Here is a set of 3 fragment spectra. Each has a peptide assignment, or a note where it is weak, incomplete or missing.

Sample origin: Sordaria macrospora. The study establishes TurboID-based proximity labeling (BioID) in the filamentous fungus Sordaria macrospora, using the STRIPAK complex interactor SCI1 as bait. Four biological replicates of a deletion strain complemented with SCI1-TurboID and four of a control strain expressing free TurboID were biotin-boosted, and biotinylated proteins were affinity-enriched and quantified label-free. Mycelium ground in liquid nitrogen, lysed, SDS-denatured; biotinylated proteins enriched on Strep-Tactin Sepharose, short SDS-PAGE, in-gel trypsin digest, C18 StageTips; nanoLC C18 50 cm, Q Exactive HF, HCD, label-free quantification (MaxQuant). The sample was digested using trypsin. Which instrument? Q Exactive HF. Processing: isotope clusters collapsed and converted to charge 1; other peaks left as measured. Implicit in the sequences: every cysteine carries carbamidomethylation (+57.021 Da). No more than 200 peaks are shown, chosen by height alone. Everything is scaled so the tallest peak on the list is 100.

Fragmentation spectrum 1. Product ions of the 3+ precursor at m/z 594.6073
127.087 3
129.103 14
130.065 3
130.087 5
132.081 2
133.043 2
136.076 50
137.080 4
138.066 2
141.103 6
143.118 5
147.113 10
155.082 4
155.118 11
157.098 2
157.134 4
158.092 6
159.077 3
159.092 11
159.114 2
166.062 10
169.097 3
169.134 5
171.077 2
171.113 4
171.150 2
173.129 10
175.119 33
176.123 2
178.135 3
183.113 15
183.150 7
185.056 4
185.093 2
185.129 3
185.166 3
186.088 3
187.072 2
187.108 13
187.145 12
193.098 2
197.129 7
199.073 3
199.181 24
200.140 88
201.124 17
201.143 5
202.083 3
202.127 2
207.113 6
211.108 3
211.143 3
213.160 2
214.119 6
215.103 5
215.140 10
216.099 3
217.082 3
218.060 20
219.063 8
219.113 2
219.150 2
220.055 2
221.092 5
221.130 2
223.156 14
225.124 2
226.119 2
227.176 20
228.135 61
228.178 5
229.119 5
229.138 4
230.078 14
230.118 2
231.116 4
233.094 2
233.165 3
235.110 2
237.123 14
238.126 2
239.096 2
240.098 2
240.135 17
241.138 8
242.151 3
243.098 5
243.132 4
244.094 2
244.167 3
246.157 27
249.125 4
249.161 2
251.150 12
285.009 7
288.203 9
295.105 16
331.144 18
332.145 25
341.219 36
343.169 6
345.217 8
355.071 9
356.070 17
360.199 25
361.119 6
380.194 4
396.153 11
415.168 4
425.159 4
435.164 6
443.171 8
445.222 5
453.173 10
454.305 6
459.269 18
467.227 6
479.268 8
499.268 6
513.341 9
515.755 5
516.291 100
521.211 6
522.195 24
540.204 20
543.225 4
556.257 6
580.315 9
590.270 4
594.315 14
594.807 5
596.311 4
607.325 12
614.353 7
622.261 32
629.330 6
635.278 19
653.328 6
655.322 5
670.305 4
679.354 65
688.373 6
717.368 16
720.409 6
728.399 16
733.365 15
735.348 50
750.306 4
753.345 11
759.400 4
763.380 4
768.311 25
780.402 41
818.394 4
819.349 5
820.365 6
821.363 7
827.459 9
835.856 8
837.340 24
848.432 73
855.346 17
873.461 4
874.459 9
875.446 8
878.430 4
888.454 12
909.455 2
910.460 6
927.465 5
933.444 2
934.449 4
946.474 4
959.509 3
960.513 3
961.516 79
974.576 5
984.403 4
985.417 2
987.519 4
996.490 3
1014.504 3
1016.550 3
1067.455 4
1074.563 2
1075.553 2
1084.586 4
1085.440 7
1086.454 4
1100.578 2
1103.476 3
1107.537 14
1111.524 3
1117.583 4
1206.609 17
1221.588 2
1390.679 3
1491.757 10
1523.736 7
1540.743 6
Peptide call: [Formyl]-HETGSIDSFTYGVANR (prob. 80%)
Annotation:
136.08: immonium Y
137.08: immonium Y M+1
138.07: a1+
158.09: y1-NH3+
166.06: b1+
175.12: y1+
176.12: y1+ M+1
228.14: GVA internal
229.14: GVA internal M+1
295.11: b2+
343.17: y3-NH3+
360.20: y3+
396.15: b3+
435.16: b4-H2O+
453.17: b4+
459.27: y4+
499.27: y5-NH3+
516.29: y5+
522.20: b5-H2O+
540.20: b5+
543.23: b10-H2O++
556.26: y10-H2O++
635.28: b6-H2O+
679.35: y6+
735.35: y14-H2O++
750.31: b7-H2O+
763.38: y7-NH3+
768.31: b7+
780.40: y7+
837.34: b8-H2O+
855.35: b8+
909.46: y8-H2O+
927.47: y8+
984.40: b9-H2O+
996.49: y9-H2O+
1014.50: y9+
1103.48: b10+
1111.52: y10-H2O+

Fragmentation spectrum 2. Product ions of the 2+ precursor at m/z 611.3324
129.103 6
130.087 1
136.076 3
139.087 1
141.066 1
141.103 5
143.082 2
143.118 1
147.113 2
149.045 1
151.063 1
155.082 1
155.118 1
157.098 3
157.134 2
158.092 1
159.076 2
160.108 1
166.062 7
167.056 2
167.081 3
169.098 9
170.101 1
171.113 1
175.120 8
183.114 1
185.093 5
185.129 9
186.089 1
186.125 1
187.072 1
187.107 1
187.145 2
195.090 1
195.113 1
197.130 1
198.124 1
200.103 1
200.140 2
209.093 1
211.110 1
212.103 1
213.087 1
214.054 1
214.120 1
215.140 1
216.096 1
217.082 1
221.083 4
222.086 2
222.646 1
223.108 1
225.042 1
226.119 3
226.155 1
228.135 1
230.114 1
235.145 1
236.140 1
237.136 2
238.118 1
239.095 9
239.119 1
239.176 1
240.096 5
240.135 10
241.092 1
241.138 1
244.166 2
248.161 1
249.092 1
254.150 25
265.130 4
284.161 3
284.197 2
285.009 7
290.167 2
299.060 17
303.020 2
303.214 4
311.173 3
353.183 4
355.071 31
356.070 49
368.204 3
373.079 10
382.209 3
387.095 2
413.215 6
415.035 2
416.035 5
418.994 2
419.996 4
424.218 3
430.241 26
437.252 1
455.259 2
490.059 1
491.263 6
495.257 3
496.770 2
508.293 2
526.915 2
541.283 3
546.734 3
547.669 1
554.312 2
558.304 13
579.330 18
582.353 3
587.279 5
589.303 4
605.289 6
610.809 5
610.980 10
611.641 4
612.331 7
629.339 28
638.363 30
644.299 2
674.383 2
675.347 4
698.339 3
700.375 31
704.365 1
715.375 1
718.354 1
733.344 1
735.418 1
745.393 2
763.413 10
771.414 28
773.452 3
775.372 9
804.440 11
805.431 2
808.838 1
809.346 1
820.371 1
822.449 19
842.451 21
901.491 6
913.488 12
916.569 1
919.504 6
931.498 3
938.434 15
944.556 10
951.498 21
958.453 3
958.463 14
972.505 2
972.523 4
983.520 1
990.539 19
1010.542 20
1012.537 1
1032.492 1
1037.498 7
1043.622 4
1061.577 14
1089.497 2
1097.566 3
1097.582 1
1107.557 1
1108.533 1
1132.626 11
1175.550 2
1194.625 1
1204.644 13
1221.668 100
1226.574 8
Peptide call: TGAAVSDLEKTK as its M+2 isotope (prob. 45%)
Annotation:
129.10: y1-H2O+
130.09: y1-NH3+
141.07: b2-H2O+
147.11: y1+
159.08: b2+
212.10: b3-H2O+
230.11: b3+
248.16: y2+
382.21: b5-H2O+
901.49: y8-H2O+
919.50: y8+
972.51: b10+
972.52: y9-H2O+
990.54: y9+
1061.58: y10+

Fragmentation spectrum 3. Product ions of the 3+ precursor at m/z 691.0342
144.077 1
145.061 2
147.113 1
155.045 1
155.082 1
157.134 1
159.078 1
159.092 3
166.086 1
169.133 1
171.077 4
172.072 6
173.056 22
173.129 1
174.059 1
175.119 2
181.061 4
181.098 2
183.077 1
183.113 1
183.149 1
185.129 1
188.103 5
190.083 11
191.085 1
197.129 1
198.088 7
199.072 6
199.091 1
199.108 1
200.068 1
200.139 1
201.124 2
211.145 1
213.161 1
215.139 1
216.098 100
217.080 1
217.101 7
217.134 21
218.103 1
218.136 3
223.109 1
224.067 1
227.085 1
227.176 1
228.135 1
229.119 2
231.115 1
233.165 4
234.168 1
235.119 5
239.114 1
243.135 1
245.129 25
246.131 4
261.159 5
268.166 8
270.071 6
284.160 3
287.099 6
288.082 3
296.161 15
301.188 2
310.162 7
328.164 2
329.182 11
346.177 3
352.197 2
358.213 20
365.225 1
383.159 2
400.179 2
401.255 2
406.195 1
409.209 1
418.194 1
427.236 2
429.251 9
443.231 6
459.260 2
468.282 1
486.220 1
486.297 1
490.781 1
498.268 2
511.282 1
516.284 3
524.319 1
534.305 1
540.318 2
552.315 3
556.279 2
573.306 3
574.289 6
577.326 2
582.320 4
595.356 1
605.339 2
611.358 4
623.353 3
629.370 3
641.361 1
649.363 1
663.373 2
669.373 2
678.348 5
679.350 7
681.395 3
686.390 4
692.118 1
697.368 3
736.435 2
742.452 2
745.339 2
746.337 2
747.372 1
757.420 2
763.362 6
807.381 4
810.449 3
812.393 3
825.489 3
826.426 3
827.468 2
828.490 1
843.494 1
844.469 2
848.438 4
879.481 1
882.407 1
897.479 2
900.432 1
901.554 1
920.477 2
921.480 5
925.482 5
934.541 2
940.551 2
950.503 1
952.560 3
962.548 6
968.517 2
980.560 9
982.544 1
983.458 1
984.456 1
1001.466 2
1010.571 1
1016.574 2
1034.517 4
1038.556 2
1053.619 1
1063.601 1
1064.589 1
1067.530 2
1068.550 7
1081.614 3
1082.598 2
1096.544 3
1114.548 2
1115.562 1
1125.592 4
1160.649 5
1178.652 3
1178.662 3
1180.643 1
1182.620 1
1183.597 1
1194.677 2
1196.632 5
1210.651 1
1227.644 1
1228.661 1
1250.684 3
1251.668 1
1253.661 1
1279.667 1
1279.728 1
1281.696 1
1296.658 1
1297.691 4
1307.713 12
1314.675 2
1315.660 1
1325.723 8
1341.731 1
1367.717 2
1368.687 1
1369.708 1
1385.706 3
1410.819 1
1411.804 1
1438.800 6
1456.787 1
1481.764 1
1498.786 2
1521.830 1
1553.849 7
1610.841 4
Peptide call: TNIPFLASLLTHPTFIDGN (prob. 99%)
Modifications: none
Precursor error: +1.1 ppm
Share of listed intensity explained: 43%
Protein: Pyruvate carboxylase (SMACR_05967, A0A8S8ZUM7)
Position in protein: 421-439
Annotation:
172.07: y2-H2O+
173.06: y2-NH3+
174.06: y2-NH3+ M+1
188.10: a2+
190.08: y2+
191.09: y2+ M+1
198.09: b2-H2O+
199.07: b2-NH3+
199.09: b2-H2O+ M+1
216.10: b2+
217.10: b2+ M+1
218.10: b2+ M+2
287.10: y3-H2O+
288.08: y3-NH3+
301.19: a3+
328.16: PTF-H2O internal
329.18: b3+
346.18: PTF internal
352.20: LTH internal
358.21: IPF internal
400.18: y4-H2O+
409.21: b4-NH3+
418.19: y4+
429.25: PFLA internal
459.26: PTFI internal
516.28: PFLAS internal
556.28: b5-NH3+
573.31: b5+
574.29: PTFID internal
629.37: PFLASL internal
669.37: b6-NH3+
686.39: b6+
746.34: y7-NH3+
757.42: b7+
763.36: y7+
827.47: b15++
844.47: b8+
882.41: y8-H2O+
900.43: y8+
983.46: y9-H2O+
984.46: y9-NH3+
1001.47: y9+
1096.54: y10-H2O+
1114.55: y10+
1227.64: y11+
1296.66: y12-H2O+
1314.68: y12+
1367.72: y13-H2O+
1368.69: y13-NH3+
1385.71: y13+
1481.76: y14-NH3+
1498.79: y14+